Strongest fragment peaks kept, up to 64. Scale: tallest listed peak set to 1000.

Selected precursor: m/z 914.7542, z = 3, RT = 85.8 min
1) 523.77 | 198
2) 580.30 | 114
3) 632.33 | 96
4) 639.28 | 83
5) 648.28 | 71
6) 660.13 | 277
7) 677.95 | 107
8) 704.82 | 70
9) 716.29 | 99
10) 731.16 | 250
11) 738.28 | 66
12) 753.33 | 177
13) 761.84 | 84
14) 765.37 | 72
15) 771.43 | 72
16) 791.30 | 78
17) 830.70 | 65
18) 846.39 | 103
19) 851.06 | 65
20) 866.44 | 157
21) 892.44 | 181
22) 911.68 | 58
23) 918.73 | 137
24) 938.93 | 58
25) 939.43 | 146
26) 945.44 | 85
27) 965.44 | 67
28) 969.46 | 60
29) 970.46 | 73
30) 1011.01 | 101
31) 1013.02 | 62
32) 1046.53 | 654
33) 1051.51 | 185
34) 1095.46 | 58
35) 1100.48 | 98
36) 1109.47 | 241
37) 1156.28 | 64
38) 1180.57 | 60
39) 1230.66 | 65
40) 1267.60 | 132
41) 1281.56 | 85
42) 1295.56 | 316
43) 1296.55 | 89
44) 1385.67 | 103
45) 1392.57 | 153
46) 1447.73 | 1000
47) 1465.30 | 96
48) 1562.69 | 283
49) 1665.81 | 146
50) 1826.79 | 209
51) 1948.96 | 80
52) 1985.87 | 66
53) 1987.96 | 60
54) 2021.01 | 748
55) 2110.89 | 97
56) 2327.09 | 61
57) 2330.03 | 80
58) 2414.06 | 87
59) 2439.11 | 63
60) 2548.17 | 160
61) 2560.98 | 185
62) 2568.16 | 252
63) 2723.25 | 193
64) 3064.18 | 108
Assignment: EDERPEGPGAAWPGLEGQAYSQLER [0.90]
Error: -10.0 ppm; Intensity explained: 29%; Bond coverage: 8 of 24; From protein: Transforming acidic coiled-coil-containing protein 2 (TACC2, O95359); Protein positions: 1527-1551; Taxon: Homo sapiens; Stretches of unproven order: E1-A11, P13-L15, G17-Q18, A19-Y20, S21-L23
Identified fragments:
1) 523.77 | 198 = ?
2) 580.30 | 114 = ?
3) 632.33 | 96 = y5
4) 639.28 | 83 = b12-H2O 2+
5) 648.28 | 71 = b12 2+
6) 660.13 | 277 = ?
7) 677.95 | 107 = ?
8) 704.82 | 70 = ?
9) 716.29 | 99 = ?
10) 731.16 | 250 = ?
11) 738.28 | 66 = ?
12) 753.33 | 177 = ?
13) 761.84 | 84 = ?
14) 765.37 | 72 = ?
15) 771.43 | 72 = ?
16) 791.30 | 78 = ?
17) 830.70 | 65 = ?
18) 846.39 | 103 = b16 2+
19) 851.06 | 65 = ?
20) 866.44 | 157 = y7
21) 892.44 | 181 = ?
22) 911.68 | 58 = ?
23) 918.73 | 137 = ?
24) 938.93 | 58 = b18 2+
25) 939.43 | 146 = ?
26) 945.44 | 85 = ?
27) 965.44 | 67 = b19-H2O 2+
28) 969.46 | 60 = ?
29) 970.46 | 73 = ?
30) 1011.01 | 101 = ?
31) 1013.02 | 62 = ?
32) 1046.53 | 654 = ?
33) 1051.51 | 185 = y9
34) 1095.46 | 58 = ?
35) 1100.48 | 98 = ?
36) 1109.47 | 241 = b11
37) 1156.28 | 64 = ?
38) 1180.57 | 60 = y10
39) 1230.66 | 65 = ?
40) 1267.60 | 132 = ?
41) 1281.56 | 85 = ?
42) 1295.56 | 316 = b12
43) 1296.55 | 89 = ?
44) 1385.67 | 103 = ?
45) 1392.57 | 153 = ?
46) 1447.73 | 1000 = y13
47) 1465.30 | 96 = ?
48) 1562.69 | 283 = ?
49) 1665.81 | 146 = ?
50) 1826.79 | 209 = ?
51) 1948.96 | 80 = ?
52) 1985.87 | 66 = ?
53) 1987.96 | 60 = ?
54) 2021.01 | 748 = ?
55) 2110.89 | 97 = ?
56) 2327.09 | 61 = ?
57) 2330.03 | 80 = ?
58) 2414.06 | 87 = ?
59) 2439.11 | 63 = b23
60) 2548.17 | 160 = ?
61) 2560.98 | 185 = ?
62) 2568.16 | 252 = b24
63) 2723.25 | 193 = ?
64) 3064.18 | 108 = ?

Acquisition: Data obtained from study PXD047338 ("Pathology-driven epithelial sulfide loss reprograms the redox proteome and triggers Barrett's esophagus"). This one is from Homo sapiens. Recorded for this sample: material: esophageal biopsy. Peptides were produced with trypsin as the protease. Measured on timsTOF Pro 2.